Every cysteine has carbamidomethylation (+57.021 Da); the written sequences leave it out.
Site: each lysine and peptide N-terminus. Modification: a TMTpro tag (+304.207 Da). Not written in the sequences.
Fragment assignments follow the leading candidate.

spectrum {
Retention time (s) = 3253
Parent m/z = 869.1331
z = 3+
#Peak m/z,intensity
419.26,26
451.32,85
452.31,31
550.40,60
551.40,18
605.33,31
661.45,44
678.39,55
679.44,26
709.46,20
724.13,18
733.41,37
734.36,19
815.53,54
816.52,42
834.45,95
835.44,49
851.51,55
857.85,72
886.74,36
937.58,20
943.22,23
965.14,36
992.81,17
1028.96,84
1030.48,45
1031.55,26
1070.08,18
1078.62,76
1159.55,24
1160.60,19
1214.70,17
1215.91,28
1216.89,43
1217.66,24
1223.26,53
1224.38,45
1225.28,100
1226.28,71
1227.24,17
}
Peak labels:
m/z 451.32: y1 +K
m/z 550.40: y2 +V
m/z 678.39: y3 +Q
m/z 815.53: y4 +H
m/z 724.13: y10++
m/z 886.74: y13++ +PVE
m/z 419.26: b1 +N
m/z 605.33: b3 +SV
m/z 733.41: b4 +Q
m/z 834.45: b5 +T
m/z 1159.55: b8 +PVE
m/z 1028.96: b16++
m/z 1030.48: b7 or y6
m/z 452.31: y1 isotope
m/z 551.40: y2 isotope
m/z 679.44: y3 isotope
m/z 734.36: b4 isotope
m/z 835.44: b5 isotope
m/z 1160.60: b8 isotope
Likeliest peptide: NSVQTPVENSTNSQHQVK
ID confidence: very strong, 99%
Mods: only the fixed ones | Elemental formula: C97[13C]14H183N29[15N]4O38 | Calculated monoisotopic mass: 2604.3753 Da | Error: +0.8 ppm | Share of listed intensity explained: 49% | Protein: Probable ATP-dependent RNA helicase DDX20 (DDX20, Q9UHI6) | Residues: 548-565 | Stretches of unproven order: S2-V3, P6-E8, N9-Q14

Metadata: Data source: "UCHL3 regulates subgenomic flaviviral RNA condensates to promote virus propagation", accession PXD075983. Sampled organism(s): Homo sapiens. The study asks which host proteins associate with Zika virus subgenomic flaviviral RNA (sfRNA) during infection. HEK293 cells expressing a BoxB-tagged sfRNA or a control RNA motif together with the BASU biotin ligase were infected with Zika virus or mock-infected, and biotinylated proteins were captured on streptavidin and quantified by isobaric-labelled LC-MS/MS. Conditions of this sample: strain: HEK293; material: streptavidin pulldown of cell lysate; extract: biotinylated proteins (BASU proximity labelling, streptavidin enrichment); mixed conditions: ZIKV sfRNA-BoxB or control RNA motif, Zika virus or mock infection. The protease used was trypsin. Data were collected with CID fragmentation on Q Exactive HF. Fragment masses are of low resolution, good to about 0.5 m/z.